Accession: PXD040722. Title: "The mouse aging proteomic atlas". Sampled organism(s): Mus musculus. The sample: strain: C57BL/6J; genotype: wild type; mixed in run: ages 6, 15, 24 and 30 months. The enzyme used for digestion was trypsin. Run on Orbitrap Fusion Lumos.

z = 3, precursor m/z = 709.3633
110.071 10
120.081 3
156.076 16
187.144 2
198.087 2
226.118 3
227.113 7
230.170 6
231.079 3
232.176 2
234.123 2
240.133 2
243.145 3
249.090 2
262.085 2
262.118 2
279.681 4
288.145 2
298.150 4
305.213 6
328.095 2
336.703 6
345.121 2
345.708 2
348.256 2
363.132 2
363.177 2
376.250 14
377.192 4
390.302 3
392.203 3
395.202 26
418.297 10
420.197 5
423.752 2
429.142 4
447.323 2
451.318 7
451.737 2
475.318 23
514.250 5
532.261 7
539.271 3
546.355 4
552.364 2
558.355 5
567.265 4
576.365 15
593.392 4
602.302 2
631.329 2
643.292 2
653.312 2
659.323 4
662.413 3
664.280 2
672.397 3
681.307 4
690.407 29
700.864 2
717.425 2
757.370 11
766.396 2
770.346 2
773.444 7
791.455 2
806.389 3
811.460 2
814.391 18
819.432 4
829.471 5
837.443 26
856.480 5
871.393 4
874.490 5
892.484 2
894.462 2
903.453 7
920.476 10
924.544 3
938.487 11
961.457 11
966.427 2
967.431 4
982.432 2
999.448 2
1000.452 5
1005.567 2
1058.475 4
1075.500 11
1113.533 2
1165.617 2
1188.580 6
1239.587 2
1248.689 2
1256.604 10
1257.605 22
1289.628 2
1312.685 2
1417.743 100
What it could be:
1. [+304.2071]-AVTNM[+15.9949]TLNFGPQHPAAH | high, 99%
Modified residues: a TMTpro tag on the N-terminus and oxidation on M5
Formula: C87[13C]7H145N25[15N]2O27S
Precursor error: -0.9 ppm
Share of listed intensity explained: 54%
Cleavages seen: 15 of 16
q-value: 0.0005
Protein's organism: Mus musculus
Observed mass: 2125.068 Da
Termini: one end was not made by the enzyme
Matched peaks: 690.407 is b4; 837.443 is b5; 395.202 is y4; 475.318 is b2; 814.391 is y8; 156.076 is y1; 576.365 is b3; 376.250 is b1; 938.487 is b6; 1075.500 is y10; 961.457 is y9; 757.370 is y7; 920.476 is b6-H2O; 110.071 is imm(H); 532.261 is y5; 227.113 is y2; 773.444 is b5-CH4SO; 1188.580 is y11; 305.213 is cleaved tag; 874.490 is b6-CH4SO; 558.355 is b3-H2O; 420.197 is GPQH internal; 819.432 is b5-H2O; 377.192 is y4-H2O; 1058.475 is y10-NH3; 298.150 is y3; 662.413 is a4; 226.118 is PQ internal; 120.081 is imm(F); 672.397 is b4-H2O; 231.079 is M[+15.9949]T-H2O internal; 345.121 is TNM[+15.9949]-H2O internal; 602.302 is PQHPAA internal; 363.177 is PQH internal; 447.323 is a2; 262.118 is NF internal; 262.085 is NM[+15.9949] internal; 1312.685 is b9; 240.133 is PAA internal; 348.256 is a1; 643.292 is y6-NH3; 234.123 is NF-CO internal; 1248.689 is b9-CH4SO; 1165.617 is b8; 1289.628 is y12; 363.132 is TNM[+15.9949] internal; 249.090 is M[+15.9949]T internal